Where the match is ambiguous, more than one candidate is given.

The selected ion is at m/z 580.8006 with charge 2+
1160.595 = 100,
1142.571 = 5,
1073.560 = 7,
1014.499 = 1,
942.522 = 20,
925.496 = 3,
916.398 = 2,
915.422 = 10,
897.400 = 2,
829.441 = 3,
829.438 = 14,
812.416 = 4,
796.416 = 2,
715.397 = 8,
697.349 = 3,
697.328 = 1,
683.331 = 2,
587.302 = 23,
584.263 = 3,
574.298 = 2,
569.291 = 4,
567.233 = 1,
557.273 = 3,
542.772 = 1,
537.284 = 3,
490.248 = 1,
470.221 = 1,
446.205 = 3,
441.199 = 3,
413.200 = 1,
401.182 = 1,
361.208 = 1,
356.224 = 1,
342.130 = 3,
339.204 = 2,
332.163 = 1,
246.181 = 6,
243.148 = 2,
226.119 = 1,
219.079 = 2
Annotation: 1160.595: precursor+, 587.302: y5+, 942.522: y8+, 915.422: b8+, 715.397: y6+, 1073.560: y9+, 246.181: y2+, 569.291: y5-H2O+, 812.416: y7-NH3+, 537.284: y9++, 342.130: internal-PED, 925.496: y8-NH3+, 446.205: b4+, 441.199: internal-PEDV, 829.441: y7+, 557.273: b5-NH3+, 574.298: b5+, 219.079: b2+, 332.163: b3+, 1014.499: b9+, 361.208: y3+, 470.221: internal-KPED, 490.248: y4+
Candidate peptides:
1. SMLNKPEDVK (99%)
Modifications: none
Molecular formula: C49H85N13O17S
Theoretical neutral mass: 1159.5907 Da
Mass error: -3.5 ppm
Intensity explained: 83%
Cleavages seen: 9 of 9
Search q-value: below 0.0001

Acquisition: The analysed material came from Akkermansia muciniphila ATCC BAA-835. Sample conditions: strain: ATCC BAA-835; treatment: monoculture; medium: BHI base medium; material: cell pellet; time: 24 h. The peptides come from proteins digested with trypsin. Which instrument? timsTOF Pro.